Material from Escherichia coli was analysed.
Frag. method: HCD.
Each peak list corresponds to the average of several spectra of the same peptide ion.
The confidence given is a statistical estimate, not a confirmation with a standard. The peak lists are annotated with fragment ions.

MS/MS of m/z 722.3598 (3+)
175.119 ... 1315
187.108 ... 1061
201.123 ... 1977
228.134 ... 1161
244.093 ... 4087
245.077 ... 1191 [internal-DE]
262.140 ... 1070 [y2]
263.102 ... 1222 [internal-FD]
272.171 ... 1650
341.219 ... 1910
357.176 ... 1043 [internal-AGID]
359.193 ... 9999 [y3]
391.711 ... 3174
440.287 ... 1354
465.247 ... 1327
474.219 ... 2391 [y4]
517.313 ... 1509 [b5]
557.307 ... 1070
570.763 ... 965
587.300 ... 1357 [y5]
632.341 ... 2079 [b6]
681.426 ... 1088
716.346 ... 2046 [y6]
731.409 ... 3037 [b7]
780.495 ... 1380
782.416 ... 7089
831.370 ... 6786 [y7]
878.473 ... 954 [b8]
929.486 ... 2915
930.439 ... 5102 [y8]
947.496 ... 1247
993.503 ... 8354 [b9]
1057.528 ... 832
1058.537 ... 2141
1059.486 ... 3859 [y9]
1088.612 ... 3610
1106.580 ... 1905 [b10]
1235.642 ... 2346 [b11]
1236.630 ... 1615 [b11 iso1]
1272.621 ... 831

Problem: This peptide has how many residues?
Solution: The peptide has 19 residues.

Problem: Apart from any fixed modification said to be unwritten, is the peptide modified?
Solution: The answer is no.

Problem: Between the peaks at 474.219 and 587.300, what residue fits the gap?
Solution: The gap comes to 113.081. The residue that fits is leucine or isoleucine (L/I), residue mass 113.084.

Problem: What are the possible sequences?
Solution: KFAGIDVFDIEVDELDPDK (prob. 0.99)

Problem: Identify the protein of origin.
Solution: NADP-dependent malic enzyme (maeB, P76558), residues 100 to 118.

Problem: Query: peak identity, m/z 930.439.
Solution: m/z 930.439 is due to y8, that is, the last 8 residues (VDELDPDK), charge 1+.

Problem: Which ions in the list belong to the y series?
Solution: y2, y3, y4, y5, y6, y7, y8 and y9.